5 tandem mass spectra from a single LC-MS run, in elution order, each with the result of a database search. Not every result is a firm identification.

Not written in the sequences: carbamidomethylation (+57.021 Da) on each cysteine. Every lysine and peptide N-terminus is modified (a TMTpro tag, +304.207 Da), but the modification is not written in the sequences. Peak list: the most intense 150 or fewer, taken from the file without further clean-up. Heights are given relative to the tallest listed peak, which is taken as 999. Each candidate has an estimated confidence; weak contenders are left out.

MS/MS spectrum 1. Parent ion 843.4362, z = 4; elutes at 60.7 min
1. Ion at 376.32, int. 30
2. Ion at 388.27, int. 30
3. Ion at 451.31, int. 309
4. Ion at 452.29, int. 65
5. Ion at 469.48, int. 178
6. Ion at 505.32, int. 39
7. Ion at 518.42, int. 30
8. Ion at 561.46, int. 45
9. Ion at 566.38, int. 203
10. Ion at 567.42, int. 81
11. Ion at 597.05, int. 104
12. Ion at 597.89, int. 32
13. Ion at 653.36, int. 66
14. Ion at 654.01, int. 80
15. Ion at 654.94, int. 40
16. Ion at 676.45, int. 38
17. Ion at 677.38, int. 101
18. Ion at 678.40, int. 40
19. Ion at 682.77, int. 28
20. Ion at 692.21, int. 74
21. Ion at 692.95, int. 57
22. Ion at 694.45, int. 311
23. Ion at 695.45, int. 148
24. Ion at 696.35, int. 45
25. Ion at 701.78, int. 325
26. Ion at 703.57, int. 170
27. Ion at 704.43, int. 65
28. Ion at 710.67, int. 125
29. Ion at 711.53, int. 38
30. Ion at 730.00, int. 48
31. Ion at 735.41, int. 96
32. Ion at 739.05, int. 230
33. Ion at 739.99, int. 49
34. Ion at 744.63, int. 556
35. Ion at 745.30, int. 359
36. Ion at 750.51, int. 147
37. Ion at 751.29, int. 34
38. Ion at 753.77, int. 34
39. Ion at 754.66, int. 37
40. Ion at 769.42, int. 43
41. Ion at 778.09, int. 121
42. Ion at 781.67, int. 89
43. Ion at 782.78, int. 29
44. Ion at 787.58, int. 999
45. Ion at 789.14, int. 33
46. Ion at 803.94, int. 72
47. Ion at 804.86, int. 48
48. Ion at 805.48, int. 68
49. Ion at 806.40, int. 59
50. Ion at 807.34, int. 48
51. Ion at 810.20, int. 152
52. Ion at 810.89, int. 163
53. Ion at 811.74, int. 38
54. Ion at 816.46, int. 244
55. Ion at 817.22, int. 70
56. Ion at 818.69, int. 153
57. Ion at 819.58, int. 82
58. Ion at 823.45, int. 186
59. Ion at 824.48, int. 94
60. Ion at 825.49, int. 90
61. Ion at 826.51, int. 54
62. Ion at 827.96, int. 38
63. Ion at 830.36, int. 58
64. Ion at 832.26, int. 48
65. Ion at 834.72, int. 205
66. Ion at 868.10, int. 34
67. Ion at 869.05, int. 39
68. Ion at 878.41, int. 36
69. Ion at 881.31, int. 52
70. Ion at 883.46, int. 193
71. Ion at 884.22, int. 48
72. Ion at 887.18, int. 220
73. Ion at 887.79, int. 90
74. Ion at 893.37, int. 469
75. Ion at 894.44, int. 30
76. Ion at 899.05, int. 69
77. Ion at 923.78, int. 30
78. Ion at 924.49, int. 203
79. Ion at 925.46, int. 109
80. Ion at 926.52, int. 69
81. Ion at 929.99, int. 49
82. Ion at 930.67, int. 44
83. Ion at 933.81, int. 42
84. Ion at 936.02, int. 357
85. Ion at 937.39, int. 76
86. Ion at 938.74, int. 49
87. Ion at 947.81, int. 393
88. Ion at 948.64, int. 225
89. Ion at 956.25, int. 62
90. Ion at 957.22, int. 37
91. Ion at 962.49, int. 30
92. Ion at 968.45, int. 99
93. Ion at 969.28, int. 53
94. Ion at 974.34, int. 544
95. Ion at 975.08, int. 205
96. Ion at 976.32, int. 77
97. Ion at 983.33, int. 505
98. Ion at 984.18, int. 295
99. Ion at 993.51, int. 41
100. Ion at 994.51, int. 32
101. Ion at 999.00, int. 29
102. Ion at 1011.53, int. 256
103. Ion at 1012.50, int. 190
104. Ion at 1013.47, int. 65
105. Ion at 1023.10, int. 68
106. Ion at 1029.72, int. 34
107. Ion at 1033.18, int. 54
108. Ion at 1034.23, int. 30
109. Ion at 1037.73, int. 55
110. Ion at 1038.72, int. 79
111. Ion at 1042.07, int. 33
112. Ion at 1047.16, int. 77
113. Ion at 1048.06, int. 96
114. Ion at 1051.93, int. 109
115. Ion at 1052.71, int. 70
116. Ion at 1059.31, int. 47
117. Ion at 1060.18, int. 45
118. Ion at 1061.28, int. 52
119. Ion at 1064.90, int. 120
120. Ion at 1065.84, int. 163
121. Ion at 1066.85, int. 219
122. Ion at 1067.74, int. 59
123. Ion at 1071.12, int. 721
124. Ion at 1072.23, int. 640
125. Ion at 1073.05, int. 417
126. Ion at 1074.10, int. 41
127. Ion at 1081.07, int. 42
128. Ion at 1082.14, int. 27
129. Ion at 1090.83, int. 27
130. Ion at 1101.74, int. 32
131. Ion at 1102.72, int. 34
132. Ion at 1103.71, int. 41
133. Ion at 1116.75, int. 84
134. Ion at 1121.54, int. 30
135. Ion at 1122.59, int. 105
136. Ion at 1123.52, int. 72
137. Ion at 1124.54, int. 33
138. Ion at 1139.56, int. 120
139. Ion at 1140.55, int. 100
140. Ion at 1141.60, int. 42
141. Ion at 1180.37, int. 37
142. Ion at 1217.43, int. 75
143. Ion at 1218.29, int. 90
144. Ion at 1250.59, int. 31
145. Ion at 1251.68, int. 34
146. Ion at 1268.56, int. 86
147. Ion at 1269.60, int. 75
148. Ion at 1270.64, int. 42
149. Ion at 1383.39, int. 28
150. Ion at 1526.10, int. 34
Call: AEKPSALN[+0.9840]SEEEAHEQSTEQDK, moderate; AEKPSALNSEEEAHEQSTEQDK with an M+1 precursor, very low
Fragment matches, assuming the first:
mz,ion
451.31,y1
566.38,y2
694.45,y3
823.45,y4
924.49,y5
1011.53,y6
1139.56,y7
1268.56,y8
703.57,y9++
376.32,b1
505.32,b2
469.48,b3++
597.05,b6++
883.46,b11++
947.81,b12++
983.33,b13++
1051.93,b14++
701.78,b14+++
787.58,b16+++
816.46,b17+++
893.37,b19+++
936.02,b20+++
974.34,b21+++
677.38,y3-NH3
805.48,y4-H2O
1122.59,y7-NH3
1250.59,y8-H2O
1103.71,b5-H2O
1116.75,b15++ or y17-H2O++
452.29,y1 M+1
567.42,y2 M+1
678.40,y3-NH3 M+1
695.45,y3 M+1
824.48,y4 M+1
925.46,y5 M+1
1012.50,y6 M+1
1123.52,y7-NH3 M+1
1140.55,y7 M+1
1269.60,y8 M+1

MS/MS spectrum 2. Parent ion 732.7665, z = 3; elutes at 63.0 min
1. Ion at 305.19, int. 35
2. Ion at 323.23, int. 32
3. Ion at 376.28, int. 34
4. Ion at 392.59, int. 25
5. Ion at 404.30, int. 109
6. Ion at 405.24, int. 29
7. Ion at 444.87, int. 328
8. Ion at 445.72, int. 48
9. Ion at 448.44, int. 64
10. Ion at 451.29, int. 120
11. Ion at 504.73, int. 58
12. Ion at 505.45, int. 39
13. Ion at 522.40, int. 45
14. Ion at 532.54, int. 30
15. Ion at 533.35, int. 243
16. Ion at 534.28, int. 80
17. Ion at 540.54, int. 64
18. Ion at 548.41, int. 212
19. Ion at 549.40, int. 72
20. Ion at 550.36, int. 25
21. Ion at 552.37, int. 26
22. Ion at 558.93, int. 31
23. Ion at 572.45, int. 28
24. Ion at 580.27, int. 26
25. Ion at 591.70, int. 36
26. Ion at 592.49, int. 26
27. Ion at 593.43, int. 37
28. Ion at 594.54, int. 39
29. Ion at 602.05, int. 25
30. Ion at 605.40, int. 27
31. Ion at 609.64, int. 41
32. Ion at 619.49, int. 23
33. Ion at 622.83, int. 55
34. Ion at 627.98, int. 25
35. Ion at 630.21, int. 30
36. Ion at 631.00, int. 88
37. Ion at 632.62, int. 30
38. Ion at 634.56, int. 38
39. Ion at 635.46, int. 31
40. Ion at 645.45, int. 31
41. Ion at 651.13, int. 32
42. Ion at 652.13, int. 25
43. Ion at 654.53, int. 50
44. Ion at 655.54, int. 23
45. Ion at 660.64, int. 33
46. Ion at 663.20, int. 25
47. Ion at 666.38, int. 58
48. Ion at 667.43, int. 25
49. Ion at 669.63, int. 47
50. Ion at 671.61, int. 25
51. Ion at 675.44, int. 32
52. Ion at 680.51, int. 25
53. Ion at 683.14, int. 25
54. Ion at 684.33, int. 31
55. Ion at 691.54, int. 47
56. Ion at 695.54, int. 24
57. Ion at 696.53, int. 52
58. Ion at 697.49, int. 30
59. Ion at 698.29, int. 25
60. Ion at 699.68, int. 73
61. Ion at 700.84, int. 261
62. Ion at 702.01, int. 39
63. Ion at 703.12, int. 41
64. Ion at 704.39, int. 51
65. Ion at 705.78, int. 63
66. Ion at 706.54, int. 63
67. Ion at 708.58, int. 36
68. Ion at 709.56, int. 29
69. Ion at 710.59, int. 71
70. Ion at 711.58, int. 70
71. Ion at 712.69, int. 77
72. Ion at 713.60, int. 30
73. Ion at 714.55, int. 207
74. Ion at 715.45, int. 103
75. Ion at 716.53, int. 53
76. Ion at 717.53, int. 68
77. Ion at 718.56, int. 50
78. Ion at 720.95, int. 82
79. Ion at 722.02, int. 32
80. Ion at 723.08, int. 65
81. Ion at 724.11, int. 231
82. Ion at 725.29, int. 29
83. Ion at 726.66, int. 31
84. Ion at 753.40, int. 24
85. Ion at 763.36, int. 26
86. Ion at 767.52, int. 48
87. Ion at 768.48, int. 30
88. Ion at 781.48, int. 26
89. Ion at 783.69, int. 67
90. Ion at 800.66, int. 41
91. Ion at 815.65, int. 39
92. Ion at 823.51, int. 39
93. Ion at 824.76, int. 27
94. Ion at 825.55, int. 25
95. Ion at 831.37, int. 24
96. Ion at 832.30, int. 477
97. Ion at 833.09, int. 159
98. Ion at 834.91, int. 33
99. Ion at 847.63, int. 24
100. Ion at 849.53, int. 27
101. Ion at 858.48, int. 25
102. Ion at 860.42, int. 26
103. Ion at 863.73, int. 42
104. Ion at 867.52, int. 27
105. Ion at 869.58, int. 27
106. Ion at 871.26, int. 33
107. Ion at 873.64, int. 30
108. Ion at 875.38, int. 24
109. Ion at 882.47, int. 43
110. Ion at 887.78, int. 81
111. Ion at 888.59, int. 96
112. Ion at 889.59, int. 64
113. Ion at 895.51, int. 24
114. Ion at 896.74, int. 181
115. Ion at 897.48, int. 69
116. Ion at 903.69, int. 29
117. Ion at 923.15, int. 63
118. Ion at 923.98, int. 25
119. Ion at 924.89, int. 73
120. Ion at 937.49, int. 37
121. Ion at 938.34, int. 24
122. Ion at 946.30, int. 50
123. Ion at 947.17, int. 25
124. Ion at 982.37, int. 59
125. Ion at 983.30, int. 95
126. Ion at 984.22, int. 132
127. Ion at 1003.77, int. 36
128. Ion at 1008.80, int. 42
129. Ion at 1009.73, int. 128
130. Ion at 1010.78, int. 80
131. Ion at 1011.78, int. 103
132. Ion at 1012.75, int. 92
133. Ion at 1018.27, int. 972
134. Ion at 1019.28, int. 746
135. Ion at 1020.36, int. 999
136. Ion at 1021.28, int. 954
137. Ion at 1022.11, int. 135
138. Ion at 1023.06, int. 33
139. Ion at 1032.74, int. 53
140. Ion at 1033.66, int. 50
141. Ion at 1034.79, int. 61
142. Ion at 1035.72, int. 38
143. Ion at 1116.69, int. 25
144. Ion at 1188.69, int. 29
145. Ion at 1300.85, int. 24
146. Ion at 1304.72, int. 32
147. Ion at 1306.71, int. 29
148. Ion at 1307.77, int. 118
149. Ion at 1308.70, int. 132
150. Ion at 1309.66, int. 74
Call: VEPHQLAIDRPSPK with an M+1 precursor, very high
Bonds covered: 8 of 13
Order not fixed by the main ion series: P3-H4, L6-A7, I8-D9, R10-S12
Fragment matches:
mz,ion
451.29,y1
548.41,y2
888.59,y5
444.87,y5++
1116.69,y7
1300.85,y9
832.30,y12++
896.74,y13++
404.30,b1
533.35,b2
767.52,b4
895.51,b5
1307.77,b9
714.55,y4-H2O
376.28,a1
405.24,b1 M+1
534.28,b2 M+1
549.40,y2 M+1
768.48,b4 M+1
889.59,y5 M+1

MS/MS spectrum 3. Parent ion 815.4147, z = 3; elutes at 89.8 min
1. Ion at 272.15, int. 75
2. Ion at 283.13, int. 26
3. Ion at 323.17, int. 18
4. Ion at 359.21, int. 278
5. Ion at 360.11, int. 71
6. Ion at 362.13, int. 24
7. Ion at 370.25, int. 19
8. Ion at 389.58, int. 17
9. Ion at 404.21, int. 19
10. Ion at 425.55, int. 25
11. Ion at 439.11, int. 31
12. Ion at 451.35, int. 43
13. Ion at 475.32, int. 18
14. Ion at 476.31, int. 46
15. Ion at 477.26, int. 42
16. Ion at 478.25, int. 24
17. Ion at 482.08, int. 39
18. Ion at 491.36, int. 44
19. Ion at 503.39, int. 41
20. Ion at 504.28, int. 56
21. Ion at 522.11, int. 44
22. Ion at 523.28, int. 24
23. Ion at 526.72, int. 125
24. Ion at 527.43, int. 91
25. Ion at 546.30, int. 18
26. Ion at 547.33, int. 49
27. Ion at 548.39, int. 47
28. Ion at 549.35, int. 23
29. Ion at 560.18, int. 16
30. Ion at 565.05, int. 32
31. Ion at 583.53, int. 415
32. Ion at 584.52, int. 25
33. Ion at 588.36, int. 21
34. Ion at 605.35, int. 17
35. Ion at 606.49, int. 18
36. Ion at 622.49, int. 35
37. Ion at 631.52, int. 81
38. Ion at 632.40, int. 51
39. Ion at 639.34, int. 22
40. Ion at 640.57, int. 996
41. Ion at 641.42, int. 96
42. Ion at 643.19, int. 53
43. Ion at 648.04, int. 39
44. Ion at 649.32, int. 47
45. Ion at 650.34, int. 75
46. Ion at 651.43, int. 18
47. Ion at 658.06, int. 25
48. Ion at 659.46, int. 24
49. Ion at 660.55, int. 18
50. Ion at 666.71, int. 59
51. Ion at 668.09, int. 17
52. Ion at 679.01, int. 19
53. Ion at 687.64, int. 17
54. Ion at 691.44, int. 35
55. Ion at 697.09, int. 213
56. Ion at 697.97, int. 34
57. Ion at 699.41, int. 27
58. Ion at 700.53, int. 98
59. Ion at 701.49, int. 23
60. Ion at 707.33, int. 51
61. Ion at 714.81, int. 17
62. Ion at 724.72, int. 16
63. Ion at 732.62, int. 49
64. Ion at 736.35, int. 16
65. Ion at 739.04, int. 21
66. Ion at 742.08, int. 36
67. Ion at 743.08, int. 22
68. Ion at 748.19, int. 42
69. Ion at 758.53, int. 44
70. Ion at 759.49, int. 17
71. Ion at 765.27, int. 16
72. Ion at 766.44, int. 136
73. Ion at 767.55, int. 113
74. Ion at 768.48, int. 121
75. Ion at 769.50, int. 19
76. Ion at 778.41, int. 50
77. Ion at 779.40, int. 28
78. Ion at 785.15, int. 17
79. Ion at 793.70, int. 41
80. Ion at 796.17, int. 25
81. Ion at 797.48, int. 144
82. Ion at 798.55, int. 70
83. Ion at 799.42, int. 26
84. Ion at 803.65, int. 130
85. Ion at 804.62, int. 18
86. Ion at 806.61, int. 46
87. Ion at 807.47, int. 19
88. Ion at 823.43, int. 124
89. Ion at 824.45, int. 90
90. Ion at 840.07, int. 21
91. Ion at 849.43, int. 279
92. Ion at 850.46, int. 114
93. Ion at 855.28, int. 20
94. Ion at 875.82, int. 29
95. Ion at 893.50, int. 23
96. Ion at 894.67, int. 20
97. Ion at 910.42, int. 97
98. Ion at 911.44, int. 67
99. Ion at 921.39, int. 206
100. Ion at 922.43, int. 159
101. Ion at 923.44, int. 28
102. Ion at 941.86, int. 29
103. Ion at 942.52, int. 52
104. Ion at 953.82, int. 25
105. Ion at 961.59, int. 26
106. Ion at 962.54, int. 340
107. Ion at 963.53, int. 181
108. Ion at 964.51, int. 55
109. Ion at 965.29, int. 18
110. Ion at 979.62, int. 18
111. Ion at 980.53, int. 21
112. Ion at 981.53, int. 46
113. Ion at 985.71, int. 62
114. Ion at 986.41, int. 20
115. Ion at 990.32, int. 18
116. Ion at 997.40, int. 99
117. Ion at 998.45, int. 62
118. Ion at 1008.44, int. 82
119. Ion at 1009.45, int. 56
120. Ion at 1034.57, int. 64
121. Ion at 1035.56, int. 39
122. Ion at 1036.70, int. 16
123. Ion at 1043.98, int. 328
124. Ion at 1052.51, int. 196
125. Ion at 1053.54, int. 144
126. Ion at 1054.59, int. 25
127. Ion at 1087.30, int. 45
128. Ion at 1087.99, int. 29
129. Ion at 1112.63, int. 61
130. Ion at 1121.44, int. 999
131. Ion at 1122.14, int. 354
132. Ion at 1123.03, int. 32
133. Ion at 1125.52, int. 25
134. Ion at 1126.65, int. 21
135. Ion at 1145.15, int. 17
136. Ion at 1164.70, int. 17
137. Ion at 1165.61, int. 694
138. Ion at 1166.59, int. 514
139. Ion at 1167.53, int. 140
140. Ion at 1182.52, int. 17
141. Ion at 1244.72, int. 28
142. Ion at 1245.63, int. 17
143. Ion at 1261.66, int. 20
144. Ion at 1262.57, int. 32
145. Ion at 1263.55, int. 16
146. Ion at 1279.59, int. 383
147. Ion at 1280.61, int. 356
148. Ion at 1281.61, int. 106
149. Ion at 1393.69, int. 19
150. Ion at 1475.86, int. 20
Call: SVT[+203.0794]DAALPGQSSGPFYSPR, moderate; S[+203.0794]VTDAALPGQSSGPFYSPR, very low
Positional isomers that this scan does not fully resolve.
Fragment matches, assuming the first:
mz,ion
272.15,y2
359.21,y3
766.44,y6
823.43,y7
997.40,y9
1125.52,y10
1182.52,y11
1279.59,y12
640.57,y12++
697.09,y13++
491.36,b2
981.53,b5
1052.51,b6
1165.61,b7
1043.98,b16++
504.28,y4-H2O
631.52,y12-H2O++
583.53,b7++ or y11-NH3++
910.42,y8 or b4
360.11,y3 M+1
998.45,y9 M+1
1053.54,b6 M+1
1166.59,b7 M+1
1280.61,y12 M+1

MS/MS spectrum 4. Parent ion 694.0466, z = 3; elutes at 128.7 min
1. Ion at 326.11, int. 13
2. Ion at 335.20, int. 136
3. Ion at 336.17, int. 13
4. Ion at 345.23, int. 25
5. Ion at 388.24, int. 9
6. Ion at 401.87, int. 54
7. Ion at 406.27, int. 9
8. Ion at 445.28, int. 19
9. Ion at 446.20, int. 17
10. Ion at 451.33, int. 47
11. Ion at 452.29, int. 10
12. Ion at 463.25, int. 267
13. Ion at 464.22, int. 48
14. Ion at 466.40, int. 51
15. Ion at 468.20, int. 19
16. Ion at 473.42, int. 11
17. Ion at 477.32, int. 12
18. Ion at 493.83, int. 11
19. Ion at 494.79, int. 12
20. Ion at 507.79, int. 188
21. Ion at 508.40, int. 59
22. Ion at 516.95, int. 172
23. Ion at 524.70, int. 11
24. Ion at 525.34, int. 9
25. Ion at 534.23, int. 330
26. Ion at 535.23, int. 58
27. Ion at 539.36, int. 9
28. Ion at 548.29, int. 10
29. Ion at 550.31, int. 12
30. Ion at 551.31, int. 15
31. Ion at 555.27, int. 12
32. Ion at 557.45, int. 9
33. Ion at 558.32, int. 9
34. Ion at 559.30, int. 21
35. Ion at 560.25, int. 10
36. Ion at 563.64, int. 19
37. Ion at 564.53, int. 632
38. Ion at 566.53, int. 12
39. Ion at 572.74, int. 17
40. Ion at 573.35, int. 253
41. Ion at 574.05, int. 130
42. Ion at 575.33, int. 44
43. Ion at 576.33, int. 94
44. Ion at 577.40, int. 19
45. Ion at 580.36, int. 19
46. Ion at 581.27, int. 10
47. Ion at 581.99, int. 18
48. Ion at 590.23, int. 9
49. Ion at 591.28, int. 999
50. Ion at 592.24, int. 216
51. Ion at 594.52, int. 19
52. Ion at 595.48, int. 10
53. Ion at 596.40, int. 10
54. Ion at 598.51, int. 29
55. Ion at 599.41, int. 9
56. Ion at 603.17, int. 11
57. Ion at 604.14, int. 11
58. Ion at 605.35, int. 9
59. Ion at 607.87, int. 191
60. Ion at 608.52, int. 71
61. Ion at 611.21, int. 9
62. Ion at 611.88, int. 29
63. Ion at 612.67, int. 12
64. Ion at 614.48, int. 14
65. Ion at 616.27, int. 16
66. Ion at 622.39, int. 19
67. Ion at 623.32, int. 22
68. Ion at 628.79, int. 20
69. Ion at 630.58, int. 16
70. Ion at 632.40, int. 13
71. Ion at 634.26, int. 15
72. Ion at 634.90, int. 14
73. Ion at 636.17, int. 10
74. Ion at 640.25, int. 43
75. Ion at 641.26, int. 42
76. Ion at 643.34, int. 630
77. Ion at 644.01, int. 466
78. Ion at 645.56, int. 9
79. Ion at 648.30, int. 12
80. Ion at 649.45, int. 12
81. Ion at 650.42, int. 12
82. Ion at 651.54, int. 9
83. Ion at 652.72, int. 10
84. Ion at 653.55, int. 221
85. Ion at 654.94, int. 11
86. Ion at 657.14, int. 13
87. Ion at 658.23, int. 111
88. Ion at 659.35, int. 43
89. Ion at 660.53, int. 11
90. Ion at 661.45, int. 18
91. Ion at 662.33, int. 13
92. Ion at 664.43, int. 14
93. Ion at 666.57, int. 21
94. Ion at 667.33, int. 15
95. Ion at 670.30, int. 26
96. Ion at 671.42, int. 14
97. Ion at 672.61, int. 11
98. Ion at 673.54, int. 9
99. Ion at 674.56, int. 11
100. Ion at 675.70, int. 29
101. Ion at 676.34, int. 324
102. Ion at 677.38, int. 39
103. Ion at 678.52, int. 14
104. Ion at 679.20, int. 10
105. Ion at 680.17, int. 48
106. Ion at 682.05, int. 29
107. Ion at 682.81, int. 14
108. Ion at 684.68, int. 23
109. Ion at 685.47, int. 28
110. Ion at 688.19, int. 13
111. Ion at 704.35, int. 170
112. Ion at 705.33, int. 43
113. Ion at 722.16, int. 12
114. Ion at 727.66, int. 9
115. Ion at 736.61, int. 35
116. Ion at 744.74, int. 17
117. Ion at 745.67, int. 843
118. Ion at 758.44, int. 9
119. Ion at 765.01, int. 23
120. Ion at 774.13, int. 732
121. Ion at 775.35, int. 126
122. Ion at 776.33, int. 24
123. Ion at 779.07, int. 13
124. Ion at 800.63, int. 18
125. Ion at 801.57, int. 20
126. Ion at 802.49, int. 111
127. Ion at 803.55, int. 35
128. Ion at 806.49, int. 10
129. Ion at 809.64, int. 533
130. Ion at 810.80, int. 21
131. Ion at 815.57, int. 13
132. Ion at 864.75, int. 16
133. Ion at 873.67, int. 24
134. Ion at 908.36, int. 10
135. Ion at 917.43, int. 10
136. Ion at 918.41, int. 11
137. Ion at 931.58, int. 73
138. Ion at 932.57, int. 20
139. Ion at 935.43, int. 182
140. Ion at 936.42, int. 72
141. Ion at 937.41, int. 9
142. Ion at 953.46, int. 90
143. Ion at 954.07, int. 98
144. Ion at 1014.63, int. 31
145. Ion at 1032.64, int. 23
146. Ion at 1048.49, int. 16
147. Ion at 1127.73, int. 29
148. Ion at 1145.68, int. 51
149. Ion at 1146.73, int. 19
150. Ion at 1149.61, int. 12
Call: TAVLIETLCALGAQCR, very high
Mass error: +1.8 ppm
Bonds covered: 11 of 15
Order not fixed by the main ion series: T1-V3, L4-E6
Fragment matches:
mz,ion
335.20,y2
463.25,y3
534.23,y4
591.28,y5
704.35,y6
775.35,y7
935.43,y8
575.33,y10++
576.33,b3
931.58,b6
1032.64,b7
516.95,b7++
1145.68,b8
653.55,b9++
745.67,b11++
774.13,b12++
809.64,b13++
873.67,b14++
953.46,b15++
1014.63,b7-H2O
1127.73,b8-H2O
564.53,b8-H2O++
573.35,b8++ or y5-H2O
802.49,b5 or y14++
464.22,y3 M+1
535.23,y4 M+1
577.40,b3 M+1
592.24,y5 M+1
705.33,y6 M+1
776.33,y7 M+1
932.57,b6 M+1
936.42,y8 M+1
1146.73,b8 M+1

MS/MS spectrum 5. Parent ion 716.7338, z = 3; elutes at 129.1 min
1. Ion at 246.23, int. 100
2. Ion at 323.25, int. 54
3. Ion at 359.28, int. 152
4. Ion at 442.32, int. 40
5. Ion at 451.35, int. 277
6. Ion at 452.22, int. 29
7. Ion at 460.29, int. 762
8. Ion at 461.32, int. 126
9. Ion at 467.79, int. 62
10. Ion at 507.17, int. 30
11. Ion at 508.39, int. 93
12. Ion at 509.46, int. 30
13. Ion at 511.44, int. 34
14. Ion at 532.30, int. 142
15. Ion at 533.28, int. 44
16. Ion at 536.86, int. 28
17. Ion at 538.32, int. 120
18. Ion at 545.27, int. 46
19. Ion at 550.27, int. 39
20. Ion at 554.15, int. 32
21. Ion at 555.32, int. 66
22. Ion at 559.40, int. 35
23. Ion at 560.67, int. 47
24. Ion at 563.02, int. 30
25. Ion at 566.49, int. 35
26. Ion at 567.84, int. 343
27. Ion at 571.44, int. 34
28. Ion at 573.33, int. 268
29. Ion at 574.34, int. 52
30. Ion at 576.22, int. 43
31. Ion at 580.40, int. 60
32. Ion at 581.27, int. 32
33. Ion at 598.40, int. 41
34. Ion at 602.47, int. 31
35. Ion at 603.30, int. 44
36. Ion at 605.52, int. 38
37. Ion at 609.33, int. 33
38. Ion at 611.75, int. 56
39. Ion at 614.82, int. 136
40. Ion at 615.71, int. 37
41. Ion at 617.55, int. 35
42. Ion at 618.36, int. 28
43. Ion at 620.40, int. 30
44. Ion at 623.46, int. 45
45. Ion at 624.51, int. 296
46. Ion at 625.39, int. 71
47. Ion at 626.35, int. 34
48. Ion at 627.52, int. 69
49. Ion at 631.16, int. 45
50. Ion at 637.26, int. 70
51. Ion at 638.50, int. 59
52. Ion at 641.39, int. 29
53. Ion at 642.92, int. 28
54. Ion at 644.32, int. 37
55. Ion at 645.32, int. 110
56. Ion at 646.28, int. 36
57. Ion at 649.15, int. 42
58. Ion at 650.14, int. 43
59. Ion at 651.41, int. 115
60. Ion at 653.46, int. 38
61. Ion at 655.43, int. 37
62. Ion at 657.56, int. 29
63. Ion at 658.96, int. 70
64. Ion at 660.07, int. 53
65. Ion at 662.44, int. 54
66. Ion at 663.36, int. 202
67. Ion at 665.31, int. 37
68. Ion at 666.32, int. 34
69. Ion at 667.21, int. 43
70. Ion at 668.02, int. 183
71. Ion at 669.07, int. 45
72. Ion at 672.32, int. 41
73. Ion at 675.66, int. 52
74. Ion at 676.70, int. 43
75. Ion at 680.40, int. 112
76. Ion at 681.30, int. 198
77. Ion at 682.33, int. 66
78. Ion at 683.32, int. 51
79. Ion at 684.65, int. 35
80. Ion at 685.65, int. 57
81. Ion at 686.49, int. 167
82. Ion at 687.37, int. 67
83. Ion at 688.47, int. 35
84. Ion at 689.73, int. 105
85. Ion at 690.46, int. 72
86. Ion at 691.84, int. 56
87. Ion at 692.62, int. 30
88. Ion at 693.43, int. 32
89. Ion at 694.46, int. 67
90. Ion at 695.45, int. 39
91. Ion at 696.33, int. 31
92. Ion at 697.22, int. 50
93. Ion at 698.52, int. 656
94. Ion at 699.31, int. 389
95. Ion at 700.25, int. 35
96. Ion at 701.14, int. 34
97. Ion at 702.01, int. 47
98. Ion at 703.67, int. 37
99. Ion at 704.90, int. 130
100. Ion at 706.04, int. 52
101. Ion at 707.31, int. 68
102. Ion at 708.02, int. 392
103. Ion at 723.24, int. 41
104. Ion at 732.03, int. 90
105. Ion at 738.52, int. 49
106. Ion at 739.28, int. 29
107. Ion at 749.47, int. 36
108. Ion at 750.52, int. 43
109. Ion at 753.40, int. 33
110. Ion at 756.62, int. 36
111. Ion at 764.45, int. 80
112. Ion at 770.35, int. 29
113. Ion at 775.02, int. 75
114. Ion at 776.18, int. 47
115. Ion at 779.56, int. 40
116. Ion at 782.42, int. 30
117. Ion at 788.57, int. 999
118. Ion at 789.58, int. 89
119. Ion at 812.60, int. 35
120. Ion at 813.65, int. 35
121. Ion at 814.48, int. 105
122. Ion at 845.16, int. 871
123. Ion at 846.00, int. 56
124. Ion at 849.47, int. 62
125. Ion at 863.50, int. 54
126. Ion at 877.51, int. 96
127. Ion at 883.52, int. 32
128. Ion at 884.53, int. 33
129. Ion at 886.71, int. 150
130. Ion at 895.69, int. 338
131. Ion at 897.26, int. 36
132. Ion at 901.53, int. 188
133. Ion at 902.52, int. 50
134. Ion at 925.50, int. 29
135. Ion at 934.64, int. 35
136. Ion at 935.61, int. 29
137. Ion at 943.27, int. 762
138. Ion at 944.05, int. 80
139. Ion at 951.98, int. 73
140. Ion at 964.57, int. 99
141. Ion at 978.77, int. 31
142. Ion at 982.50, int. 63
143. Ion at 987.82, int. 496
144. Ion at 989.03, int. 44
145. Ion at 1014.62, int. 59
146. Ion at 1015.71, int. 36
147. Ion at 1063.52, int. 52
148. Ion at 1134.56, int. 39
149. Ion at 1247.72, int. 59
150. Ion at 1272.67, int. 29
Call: IN[+0.9840]SENAEALSQLLTLAR, high; INSEN[+0.9840]AEALSQLLTLAR, very low
Positional isomers that this scan does not fully resolve.
Mass error: +1.7 ppm
Bonds covered: 13 of 16
Order not fixed by the main ion series: I1-S3, A6-E7
Fragment matches, assuming the first:
mz,ion
246.23,y2
359.28,y3
460.29,y4
573.33,y5
686.49,y6
814.48,y7
901.53,y8
451.35,y8++
1014.62,y9
620.40,b3
749.47,b4
863.50,b5
1063.52,b7
532.30,b7++
1134.56,b8
567.84,b8++
1247.72,b9
624.51,b9++
668.02,b10++
732.03,b11++
788.57,b12++
845.16,b13++
895.69,b14++
987.82,b16++
886.71,b14-H2O++
943.27,b15-H2O++
461.32,y4 M+1
574.34,y5 M+1
687.37,y6 M+1
902.52,y8 M+1
1015.71,y9 M+1

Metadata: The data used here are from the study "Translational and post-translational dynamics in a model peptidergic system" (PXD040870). In terms of species, the sample is from Rattus norvegicus. The sample: strain: Sprague Dawley; material: supraoptic nucleus (neuronal cell bodies); group: treatments mixed within TMT plex: control and 48 h water deprivation; fraction: 12. Digestion: trypsin. Tandem mass spectra were obtained on Orbitrap Fusion Lumos by means of CID fragmentation. Fragment tolerance: 0.5 m/z.